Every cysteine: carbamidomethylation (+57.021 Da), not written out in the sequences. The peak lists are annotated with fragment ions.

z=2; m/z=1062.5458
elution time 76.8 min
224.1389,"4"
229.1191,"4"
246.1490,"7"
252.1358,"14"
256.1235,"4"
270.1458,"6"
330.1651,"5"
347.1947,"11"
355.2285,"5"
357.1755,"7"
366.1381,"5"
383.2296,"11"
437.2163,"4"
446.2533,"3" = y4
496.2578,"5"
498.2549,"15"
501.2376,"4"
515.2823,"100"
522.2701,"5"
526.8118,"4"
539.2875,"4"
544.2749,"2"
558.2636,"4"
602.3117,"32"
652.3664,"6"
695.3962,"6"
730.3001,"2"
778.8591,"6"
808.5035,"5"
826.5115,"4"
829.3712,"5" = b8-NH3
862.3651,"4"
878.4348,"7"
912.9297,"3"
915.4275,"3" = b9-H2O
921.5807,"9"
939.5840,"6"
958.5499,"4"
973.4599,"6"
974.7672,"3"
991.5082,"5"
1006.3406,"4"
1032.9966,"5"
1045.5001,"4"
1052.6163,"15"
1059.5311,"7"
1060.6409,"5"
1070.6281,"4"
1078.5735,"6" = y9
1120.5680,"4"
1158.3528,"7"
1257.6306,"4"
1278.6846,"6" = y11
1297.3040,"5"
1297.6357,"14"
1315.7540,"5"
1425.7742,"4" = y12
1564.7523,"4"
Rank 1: LGNLDDAFSLYEQVIAVEK (0.60)

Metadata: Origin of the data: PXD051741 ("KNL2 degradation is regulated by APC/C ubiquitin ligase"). Sample species: Arabidopsis thaliana. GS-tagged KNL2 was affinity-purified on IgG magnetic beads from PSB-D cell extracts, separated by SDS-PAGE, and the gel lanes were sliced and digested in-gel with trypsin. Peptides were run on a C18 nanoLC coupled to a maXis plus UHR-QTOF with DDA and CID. Sample conditions: extract: IgG bead affinity purification, in-gel tryptic digest. Proteins were proteolysed with trypsin. The spectra were recorded on maXis.